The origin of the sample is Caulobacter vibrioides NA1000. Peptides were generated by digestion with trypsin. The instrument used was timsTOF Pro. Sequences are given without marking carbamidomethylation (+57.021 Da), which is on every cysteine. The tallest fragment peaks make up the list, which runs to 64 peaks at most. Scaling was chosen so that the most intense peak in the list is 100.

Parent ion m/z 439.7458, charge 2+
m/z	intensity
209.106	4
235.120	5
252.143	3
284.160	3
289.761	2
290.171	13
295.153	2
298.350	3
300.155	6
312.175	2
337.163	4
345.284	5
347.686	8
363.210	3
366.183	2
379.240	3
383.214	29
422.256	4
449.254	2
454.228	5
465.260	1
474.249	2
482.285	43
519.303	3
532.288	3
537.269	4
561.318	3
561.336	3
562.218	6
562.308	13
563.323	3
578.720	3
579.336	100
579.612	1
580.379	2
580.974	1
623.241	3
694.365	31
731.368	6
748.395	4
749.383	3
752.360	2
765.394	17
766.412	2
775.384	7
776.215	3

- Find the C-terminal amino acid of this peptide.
  R, arginine.

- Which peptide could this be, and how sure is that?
  LADPVAHR, high, 99%

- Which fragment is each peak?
  y5++ 290.171; y2-NH3 295.153; b3 300.155; y2 312.175; y6++ 347.686; y3-NH3 366.183; y3 383.214; y4-NH3 465.260; y4 482.285; y5-NH3 562.308; y5 579.336; y6 694.365; y7 765.394

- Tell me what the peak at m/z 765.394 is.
  Ion: y7. m/z: 765.394. Corresponds to the last 7 residues (ADPVAHR), charge 1+.

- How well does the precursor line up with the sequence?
  That is an error of +0.1 ppm, since the calculated m/z is 439.7458.

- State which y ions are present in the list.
  y2, y3, y4, y5, y6 and y7.

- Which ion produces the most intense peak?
  The ion observed at m/z 579.336 is y5. It represents the last 5 residues (PVAHR), charge 1+.